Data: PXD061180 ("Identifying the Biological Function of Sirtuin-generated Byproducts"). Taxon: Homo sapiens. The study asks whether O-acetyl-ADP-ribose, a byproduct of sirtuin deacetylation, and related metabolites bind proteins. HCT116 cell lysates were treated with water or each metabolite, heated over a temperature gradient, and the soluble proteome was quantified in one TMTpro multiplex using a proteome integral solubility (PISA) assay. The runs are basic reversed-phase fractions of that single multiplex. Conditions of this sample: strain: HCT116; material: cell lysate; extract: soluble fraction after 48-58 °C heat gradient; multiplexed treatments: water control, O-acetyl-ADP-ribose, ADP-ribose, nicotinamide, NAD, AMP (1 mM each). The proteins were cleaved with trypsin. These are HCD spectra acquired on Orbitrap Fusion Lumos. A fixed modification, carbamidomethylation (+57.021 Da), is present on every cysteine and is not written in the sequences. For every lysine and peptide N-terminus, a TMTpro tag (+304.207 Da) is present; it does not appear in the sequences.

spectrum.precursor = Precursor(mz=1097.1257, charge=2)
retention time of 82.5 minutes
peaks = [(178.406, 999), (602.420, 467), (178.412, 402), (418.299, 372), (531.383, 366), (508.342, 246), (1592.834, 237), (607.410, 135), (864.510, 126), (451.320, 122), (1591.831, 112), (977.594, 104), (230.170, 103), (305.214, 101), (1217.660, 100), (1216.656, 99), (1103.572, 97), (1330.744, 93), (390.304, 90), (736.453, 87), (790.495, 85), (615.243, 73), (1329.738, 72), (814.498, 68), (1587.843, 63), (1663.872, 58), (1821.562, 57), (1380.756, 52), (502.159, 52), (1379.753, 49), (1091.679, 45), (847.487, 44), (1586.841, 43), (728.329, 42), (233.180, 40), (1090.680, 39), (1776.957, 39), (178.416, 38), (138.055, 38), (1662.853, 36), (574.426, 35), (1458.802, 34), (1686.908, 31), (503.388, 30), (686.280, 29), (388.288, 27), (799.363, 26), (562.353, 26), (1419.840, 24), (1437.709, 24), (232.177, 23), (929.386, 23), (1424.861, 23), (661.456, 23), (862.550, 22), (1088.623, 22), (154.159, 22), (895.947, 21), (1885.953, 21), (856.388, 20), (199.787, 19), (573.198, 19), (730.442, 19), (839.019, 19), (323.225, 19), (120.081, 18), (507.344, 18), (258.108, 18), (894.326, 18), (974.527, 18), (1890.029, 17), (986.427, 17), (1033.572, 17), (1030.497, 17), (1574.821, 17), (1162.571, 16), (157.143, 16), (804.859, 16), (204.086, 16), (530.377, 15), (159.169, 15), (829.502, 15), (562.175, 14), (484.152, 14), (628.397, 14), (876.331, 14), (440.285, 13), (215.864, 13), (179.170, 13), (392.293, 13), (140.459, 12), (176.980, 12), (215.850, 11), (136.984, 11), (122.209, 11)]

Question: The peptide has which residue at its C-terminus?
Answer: K = lysine.

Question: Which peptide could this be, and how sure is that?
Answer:
1. LLAPDCEIIQEVGK: secure, 99%

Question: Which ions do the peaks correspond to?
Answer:
- 258.108: internal-QE
- 305.214: intact tag
- 390.304: a1
- 418.299: b1
- 451.320: y1
- 502.159: internal-PDCE
- 503.388: a2
- 508.342: y2
- 531.383: b2
- 574.426: a3
- 602.420: b3
- 607.410: y3
- 615.243: internal-PDCEI
- 728.329: internal-PDCEII
- 736.453: y4
- 814.498: b5
- 847.487: y5-NH3
- 864.510: y5
- 974.527: b6
- 977.594: y6
- 1090.680: y7
- 1091.679: y7 isotope
- 1103.572: b7
- 1216.656: b8
- 1217.660: b8 isotope
- 1329.738: b9
- 1330.744: b9 isotope
- 1379.753: y9
- 1380.756: y9 isotope
- 1586.841: b11
- 1587.843: b11 isotope
- 1591.831: y11